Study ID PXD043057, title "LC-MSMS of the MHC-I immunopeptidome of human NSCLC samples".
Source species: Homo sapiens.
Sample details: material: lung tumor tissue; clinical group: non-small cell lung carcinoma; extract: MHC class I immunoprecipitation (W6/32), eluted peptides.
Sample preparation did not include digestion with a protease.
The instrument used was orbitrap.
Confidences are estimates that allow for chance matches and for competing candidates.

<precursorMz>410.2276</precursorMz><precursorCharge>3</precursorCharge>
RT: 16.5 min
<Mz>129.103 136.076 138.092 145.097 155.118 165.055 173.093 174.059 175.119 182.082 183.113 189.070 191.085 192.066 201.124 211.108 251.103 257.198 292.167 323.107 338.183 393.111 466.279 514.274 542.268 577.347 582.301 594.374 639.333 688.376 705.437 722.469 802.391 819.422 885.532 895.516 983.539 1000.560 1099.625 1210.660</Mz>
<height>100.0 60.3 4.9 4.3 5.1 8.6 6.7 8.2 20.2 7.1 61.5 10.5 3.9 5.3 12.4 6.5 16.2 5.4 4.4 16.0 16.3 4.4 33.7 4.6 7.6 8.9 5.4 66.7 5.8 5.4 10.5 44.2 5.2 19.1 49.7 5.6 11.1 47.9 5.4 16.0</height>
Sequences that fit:
- EVDYKKKYR | high
Backbone bonds with an ion: 8 of 8
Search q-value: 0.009
Protein: INO80 complex subunit E (INO80E, Q8NBZ0)
Precursor neutral mass: 1227.661 Da
Order not shown by the fragments: none
Annotation: y1 at 175.119, y2 at 338.183, y3 at 466.279, y4 at 594.374, y5 at 722.469, y6 at 885.532, y7 at 1000.560, y8 at 1099.625, y4-NH3 at 577.347, y5-NH3 at 705.437, y7-NH3 at 983.539, b2-H2O at 211.108, a2 at 201.124, internal KK at 257.198, internal YK at 292.167, imm(Y) at 136.076